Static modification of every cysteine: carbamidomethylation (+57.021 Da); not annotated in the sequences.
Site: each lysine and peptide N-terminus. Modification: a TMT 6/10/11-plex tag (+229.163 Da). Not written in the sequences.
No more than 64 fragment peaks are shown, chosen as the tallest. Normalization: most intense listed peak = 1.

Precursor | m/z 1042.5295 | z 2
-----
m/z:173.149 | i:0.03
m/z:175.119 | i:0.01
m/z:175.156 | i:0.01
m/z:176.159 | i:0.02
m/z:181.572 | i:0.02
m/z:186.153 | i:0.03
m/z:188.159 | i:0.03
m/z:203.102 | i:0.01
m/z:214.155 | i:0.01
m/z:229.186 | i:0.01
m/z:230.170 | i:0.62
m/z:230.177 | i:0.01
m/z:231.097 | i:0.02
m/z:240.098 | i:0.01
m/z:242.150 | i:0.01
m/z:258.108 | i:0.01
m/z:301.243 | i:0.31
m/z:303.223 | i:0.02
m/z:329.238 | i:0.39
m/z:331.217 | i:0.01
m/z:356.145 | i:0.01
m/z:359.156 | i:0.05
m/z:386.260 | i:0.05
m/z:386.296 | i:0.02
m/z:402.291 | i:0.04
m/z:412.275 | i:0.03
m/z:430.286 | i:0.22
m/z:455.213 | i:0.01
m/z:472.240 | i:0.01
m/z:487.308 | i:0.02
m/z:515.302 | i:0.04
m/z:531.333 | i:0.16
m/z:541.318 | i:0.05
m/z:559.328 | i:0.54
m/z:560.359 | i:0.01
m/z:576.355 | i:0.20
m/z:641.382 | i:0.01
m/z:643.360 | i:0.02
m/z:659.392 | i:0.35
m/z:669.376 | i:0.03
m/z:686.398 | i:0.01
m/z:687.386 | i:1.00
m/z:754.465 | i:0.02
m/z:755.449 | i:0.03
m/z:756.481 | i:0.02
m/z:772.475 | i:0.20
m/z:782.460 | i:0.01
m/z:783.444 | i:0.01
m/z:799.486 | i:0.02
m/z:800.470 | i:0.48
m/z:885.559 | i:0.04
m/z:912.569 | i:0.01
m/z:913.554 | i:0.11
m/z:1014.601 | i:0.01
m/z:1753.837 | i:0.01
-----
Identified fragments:
  175.119 y1
  1753.837 y14
  331.217 b1
  303.223 a1
  230.170 tag ion
Possible sequences:
  TPEEVIEYSAVFWER	0.60
Neutral mass: 2083.044 Da

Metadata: Taxonomy: Mus musculus. The sample: strain: C57BL/6J background; material: hippocampus; time: postnatal day 20; extract: total proteome (phospho-enrichment flow-through), high-pH reversed-phase fraction; tmt mix: 5 control and 5 Ndr1/2 double knockout hippocampi; fraction: high-pH fraction 4. The protease here was trypsin. The fragmentation method was HCD, and the measurements were made on Orbitrap Eclipse.